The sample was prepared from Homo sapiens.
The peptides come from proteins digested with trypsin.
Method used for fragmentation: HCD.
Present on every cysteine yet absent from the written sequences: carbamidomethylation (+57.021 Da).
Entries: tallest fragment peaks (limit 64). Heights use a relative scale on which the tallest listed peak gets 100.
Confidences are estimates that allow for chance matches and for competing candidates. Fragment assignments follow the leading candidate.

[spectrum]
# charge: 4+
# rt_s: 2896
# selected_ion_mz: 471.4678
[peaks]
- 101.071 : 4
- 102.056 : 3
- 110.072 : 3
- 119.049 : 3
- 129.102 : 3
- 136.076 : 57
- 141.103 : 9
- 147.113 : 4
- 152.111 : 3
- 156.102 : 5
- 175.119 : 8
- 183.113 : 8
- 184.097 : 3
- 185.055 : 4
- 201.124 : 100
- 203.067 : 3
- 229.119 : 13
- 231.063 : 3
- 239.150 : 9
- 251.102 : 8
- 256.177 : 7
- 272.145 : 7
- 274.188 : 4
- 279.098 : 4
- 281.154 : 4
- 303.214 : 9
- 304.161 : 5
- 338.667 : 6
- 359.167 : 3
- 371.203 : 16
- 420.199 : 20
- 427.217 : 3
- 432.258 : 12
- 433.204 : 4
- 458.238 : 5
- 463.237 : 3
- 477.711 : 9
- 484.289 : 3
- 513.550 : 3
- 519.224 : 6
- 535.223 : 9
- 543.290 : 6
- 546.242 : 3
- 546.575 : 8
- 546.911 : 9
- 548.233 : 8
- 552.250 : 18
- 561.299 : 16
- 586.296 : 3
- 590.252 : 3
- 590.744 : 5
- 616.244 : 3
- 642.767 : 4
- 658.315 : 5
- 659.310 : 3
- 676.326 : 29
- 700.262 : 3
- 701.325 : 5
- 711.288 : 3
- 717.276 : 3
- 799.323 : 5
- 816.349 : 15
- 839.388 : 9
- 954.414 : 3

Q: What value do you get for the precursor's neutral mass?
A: In daltons, 1881.842, from (m/z − 1.00728) × 4.

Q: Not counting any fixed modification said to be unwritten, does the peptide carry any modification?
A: Yes. Present: deamidation on N5.

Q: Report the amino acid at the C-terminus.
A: Lysine, written K.

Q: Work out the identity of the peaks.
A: y1 +K 147.113 | y2 +R 303.214 | y2++ 152.111 | y3 +E 432.258 | y4 +E 561.299 | y4++ 281.154 | y5 +D 676.326 | y5++ 338.667 | y6 +Y 839.388 | y6++ 420.199 | y7 +D 954.414 | y7++ 477.711 | y8++ +D 535.223 | y10++ +SQ 642.767 | y12+++ +RN[Deamidated] 519.224 | y13+++ +V 552.250 | b2 +DL 229.119 | b4 +VR 484.289 | y1-H2O 129.102 | y4-H2O 543.290 | y4-H2O++ 272.145 | y5-H2O 658.315 | y5-NH3 659.310 | y9-H2O++ 590.252 | y9-NH3++ 590.744 | a2 201.124 | internal N[Deamidated]S-H2O 185.055 | internal N[Deamidated]S 203.067 | internal DD 231.063 | internal DY-CO 251.102 | internal VR 256.177 | internal DY 279.098 | internal RN[Deamidated]S 359.167 | internal VRN[Deamidated] 371.203 | internal VRN[Deamidated]S 458.238 | Imm-Q 101.071 | Imm-E 102.056 | Imm-Y 136.076

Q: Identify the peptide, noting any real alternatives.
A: DLVRN[Deamidated]SQDDYDEERK (fairly confident, 85%) / DLVRNSQ[Deamidated]DDYDEERK (doubtful, 15%)
These differ only in where the modification sits.

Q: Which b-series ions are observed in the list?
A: b2 and b4.

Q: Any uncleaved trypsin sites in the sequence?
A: Total missed: 2 (after R4 and R14).

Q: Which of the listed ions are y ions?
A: y1, y2, y3, y4, y5, y6, y7, y8, y10, y12 and y13.

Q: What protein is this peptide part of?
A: Signal recognition particle subunit SRP72 (SRP72, O76094), residues 134 to 148.